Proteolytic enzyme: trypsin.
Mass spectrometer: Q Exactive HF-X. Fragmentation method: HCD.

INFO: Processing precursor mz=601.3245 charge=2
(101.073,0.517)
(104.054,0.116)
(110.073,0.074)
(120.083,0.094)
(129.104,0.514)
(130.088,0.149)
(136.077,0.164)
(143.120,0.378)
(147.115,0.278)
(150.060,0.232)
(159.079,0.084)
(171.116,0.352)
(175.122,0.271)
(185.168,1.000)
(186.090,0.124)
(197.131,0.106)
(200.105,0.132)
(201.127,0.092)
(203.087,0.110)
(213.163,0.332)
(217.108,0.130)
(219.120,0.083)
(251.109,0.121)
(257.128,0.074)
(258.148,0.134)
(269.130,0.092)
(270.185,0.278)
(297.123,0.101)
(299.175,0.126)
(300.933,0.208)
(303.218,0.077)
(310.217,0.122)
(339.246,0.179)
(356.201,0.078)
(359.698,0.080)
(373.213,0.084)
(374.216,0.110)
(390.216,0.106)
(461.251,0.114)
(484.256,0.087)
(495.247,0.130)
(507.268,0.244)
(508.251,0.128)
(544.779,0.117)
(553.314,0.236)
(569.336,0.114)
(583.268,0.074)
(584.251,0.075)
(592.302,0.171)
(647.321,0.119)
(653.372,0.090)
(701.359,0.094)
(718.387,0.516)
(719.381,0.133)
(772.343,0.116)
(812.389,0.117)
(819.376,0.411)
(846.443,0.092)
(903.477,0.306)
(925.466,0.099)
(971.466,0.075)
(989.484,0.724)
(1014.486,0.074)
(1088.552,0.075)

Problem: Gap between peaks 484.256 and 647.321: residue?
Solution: Delta = 163.065; match: tyrosine (Y) (residue mass 163.063).

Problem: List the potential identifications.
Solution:
1) IVGIGDYHEAK | 99%

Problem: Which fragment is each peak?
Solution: Imm-H at 110.073, y1-H2O at 129.104, y1-NH3 at 130.088, Imm-Y at 136.077, int GI-CO at 143.120, y1 at 147.115, int GI at 171.116, a2 at 185.168, y2-NH3 at 201.127, b2 at 213.163, b3 at 270.185, y4 at 484.256, y9++ at 495.247, y10++ at 544.779, y5 at 647.321, b7 at 718.387, y7 at 819.376, y9-H2O at 971.466, y9 at 989.484, y10 at 1088.552

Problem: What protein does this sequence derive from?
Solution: Adenine deaminase (adeC, A0A2X0QK77, Brochothrix thermosphacta), residues 50 to 60; the same sequence is also encoded elsewhere (other genes: 1).

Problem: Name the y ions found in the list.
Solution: y1, y4, y5, y7, y9 and y10.

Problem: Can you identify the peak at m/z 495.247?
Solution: At m/z 495.247: y9++, corresponding to the last 9 residues (GIGDYHEAK), charge 2+.

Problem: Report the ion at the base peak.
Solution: The peak at m/z 185.168 comes from a2, that is, the first 2 residues (IV), charge 1+, minus CO.